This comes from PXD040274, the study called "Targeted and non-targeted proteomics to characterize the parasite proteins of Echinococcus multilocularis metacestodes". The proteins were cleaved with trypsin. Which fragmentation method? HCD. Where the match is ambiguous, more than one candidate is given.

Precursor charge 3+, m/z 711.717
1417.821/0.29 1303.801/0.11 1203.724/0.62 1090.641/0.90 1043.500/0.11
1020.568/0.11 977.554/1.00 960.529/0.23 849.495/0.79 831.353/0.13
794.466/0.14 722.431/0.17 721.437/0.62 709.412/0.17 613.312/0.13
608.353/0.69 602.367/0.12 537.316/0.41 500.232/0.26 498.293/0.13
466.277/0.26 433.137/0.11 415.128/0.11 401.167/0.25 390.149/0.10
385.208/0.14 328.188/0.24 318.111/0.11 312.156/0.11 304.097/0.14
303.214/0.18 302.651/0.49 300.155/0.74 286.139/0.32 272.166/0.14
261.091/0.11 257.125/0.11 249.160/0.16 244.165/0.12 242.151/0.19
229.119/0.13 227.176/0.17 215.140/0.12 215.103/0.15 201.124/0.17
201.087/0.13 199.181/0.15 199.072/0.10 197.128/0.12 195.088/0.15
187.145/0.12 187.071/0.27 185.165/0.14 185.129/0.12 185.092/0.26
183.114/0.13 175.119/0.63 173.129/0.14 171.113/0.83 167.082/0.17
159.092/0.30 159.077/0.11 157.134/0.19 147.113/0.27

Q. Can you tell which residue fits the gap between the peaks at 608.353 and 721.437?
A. A difference of 113.084 is observed; it matches leucine or isoleucine (L/I), residue mass 113.084.

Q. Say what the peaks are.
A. 175.119 -> y1, 303.214 -> y2, 466.277 -> y3, 537.316 -> y4, 608.353 -> y5, 721.437 -> y6, 849.495 -> y7, 977.554 -> y8, 1090.641 -> y9, 1203.724 -> y10, 602.367 -> y10++, 1417.821 -> y12, 709.412 -> y12++, 794.466 -> y14++, 171.113 -> b2, 300.155 -> b3, 831.353 -> b8, 960.529 -> y8-NH3, 157.134 -> int(LA-CO), 159.077 -> int(GE-CO), 185.129 -> int(LA), 187.071 -> int(GE), 199.181 -> int(LL-CO), 201.124 -> int(ID-CO), 215.103 -> int(DV), 227.176 -> int(LL), 229.119 -> int(ID), 242.151 -> int(LQ), 257.125 -> int(QQ), 261.091 -> int(EM), 286.139 -> int(DGI), 304.097 -> int(MDG), 318.111 -> int(GEM), 328.188 -> int(IDV), 385.208 -> int(GIDV), 401.167 -> int(DGID), 433.137 -> int(GEMD)

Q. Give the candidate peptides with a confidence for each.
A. LGEMDGIDVLLQQLAAYKR
Chance of being right: 99%
Could also be: none in contention